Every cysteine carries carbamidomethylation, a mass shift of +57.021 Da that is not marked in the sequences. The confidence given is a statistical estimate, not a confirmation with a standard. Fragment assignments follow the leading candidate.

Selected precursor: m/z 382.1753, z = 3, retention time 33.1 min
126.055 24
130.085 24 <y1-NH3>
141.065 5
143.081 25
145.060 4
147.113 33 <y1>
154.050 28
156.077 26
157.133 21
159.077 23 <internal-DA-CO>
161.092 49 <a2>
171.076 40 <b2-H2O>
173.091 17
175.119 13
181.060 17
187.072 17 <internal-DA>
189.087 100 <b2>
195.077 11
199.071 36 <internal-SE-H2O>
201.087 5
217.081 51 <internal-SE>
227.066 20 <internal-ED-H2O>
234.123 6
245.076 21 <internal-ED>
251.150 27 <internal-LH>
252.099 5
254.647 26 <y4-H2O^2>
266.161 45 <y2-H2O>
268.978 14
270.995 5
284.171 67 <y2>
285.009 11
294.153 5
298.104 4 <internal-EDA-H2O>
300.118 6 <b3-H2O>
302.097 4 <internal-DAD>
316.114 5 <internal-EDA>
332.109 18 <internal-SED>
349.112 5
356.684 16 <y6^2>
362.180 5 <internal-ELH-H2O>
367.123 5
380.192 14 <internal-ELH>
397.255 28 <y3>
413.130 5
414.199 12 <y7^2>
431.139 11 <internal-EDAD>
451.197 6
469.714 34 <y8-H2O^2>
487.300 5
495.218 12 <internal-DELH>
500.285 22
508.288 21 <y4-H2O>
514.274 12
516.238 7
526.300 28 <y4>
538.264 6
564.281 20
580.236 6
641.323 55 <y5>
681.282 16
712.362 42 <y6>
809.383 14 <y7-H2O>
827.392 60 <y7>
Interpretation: TSEDADELHK
Assignment confidence: secure
Other contenders: n/a
PTMs: none
Elemental formula: C46H73N13O21
Precursor mass error: -0.3 ppm
Explained intensity: 73%
Bonds covered: 8 of 9
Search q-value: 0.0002
Source protein: Nuclear pore complex protein Nup50 (NUP50, Q9UKX7)
Taxon: Homo sapiens
Observed mass: 1143.504 Da
Residues whose order the peaks leave open: T1-S2

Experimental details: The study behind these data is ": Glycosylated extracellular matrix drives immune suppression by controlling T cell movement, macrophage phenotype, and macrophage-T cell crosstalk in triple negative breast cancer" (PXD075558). This one is from Homo sapiens. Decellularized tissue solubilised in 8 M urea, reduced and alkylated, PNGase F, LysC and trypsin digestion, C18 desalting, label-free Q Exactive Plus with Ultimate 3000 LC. Peptides were generated by digestion with trypsin.